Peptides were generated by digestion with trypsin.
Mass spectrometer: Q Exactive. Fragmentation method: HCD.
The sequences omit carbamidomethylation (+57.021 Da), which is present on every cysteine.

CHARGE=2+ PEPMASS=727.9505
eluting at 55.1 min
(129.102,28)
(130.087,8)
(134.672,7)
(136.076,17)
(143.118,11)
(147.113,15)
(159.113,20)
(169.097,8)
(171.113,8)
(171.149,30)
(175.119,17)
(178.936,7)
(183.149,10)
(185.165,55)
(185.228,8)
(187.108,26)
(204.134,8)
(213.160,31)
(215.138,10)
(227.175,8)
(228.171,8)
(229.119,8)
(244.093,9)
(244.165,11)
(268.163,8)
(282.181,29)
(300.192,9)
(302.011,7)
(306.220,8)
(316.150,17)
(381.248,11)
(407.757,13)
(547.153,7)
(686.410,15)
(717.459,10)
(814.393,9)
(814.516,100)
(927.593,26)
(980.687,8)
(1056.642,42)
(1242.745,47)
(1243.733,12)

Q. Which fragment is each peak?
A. 129.102 = y1-H2O+, 130.087 = y1-NH3+, 147.113 = y1+, 159.113 = VS-CO internal, 169.097 = VS-H2O internal, 185.165 = a2+, 187.108 = VS internal, 213.160 = b2+, 215.138 = TI internal, 229.119 = VE internal, 282.181 = b3-H2O+, 300.192 = b3+, 316.150 = SVE internal, 381.248 = b4-H2O+, 407.757 = y7++, 717.459 = y6+, 814.516 = y7+, 927.593 = y8+, 1056.642 = y9+, 1242.745 = y11+

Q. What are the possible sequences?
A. {"LVSVELPTTIVRK": "very strong, 99%"}